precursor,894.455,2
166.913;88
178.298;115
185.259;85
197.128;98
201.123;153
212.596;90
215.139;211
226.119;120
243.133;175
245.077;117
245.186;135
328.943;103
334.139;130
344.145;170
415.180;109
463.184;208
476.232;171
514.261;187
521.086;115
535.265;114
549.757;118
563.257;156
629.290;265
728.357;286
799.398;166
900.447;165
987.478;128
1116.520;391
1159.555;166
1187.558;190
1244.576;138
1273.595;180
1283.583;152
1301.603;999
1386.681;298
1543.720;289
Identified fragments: 245.186 y2 | 514.261 b4 | 629.290 b5 | 728.357 b6 | 799.398 b7 | 900.447 b8 | 987.478 b9 | 1116.520 b10 | 1187.558 b11 | 1244.576 b12 | 1301.603 b13 | 1543.720 b15 | 549.757 b10-H2O++ | 1283.583 b13-H2O | 1159.555 a11 | 215.139 int IE-CO | 243.133 int IE | 245.077 int ED
Proposed peptide: RIEDDVATSEAGGIELL (almost certain, 99%)
Mods: none | Molecular formula: C75H126N20O30 | Calculated mass: 1786.8949 Da | Backbone bonds with an ion: 11 of 16 | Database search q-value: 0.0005 | Protein match: Aminopeptidase P N-terminal domain-containing protein (icpp-55, A0ACB0XJY3) | Protein positions: 411-427 | Organism: Caenorhabditis elegans | Precursor neutral mass: 1786.895 Da

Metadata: The sample is from Caenorhabditis elegans. Recorded for this sample: strain: syp-4::ha(ie29); gfp::cosa-1(meIs8); genotype: HA-tagged SYP-4, GFP-tagged COSA-1; material: meiotic nuclei from germline; time: young adult (48 hours after L1); medium: peptone-enriched nematode growth medium with E. coli OP50; treatment: bait: anti-HA antibody (SYP-4::HA); extract: anti-HA immunoprecipitation, in-gel digestion. Proteolysis was carried out with chymotrypsin.